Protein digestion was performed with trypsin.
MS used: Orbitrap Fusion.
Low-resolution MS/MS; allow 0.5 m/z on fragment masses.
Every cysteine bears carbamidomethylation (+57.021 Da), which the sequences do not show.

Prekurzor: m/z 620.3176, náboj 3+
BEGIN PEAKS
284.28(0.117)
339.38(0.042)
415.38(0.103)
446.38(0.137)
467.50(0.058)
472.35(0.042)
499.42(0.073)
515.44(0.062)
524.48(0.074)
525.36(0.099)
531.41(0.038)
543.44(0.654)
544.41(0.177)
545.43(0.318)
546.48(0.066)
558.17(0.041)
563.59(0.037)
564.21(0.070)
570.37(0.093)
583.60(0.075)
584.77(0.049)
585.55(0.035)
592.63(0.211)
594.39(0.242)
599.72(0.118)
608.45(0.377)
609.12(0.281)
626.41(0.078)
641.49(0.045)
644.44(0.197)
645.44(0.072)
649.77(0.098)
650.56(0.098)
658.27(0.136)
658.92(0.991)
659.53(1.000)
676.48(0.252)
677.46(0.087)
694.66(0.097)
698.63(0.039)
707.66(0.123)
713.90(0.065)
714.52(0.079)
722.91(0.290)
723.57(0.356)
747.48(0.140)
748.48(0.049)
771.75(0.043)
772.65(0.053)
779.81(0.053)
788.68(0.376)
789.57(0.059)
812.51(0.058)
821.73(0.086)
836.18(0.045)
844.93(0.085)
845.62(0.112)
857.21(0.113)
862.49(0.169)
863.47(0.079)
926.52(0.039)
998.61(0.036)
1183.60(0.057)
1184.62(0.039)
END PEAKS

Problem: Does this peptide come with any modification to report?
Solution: The answer is no.

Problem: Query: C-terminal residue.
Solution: Lysine (K).

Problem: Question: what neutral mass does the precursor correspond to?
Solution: Result 1857.931 Da; calc: (m/z − 1.00728) × 3.

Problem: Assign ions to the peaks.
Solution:
m/z 284.28: b3
m/z 415.38: b4
m/z 446.38: y4
m/z 467.50: y9^2
m/z 472.35: b5
m/z 499.42: b11^2
m/z 524.48: y10^2
m/z 525.36: b6-H2O
m/z 543.44: b6
m/z 544.41: b6 M+1
m/z 545.43: y5
m/z 546.48: y5 M+1
m/z 592.63: b13^2
m/z 608.45: y12^2
m/z 626.41: b7-H2O
m/z 644.44: b7
m/z 645.44: b7 M+1
m/z 658.92: y13^2
m/z 676.48: y6
m/z 677.46: y6 M+1
m/z 694.66: y14^2
m/z 698.63: b15-H2O^2
m/z 707.66: b15^2
m/z 713.90: y15-H2O^2
m/z 722.91: y15^2
m/z 747.48: y7
m/z 748.48: y7 M+1
m/z 788.68: y16^2
m/z 812.51: b9
m/z 821.73: b17^2
m/z 844.93: y17^2
m/z 857.21: b18^2
m/z 862.49: y8
m/z 863.47: y8 M+1
m/z 926.52: b10
m/z 1183.60: b13
m/z 1184.62: b13 M+1

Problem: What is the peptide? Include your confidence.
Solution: GILMGATPANADAMVEVAK [0.99]

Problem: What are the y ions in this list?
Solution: y4, y5, y6, y7, y8, y9, y10, y12, y13, y14, y15, y16 and y17.

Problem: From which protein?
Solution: Acetyl-CoA decarbonylase/synthase complex subunit gamma (acsC, A0AAC9W2C6), residues 178 to 196 (shared; other genes: 1).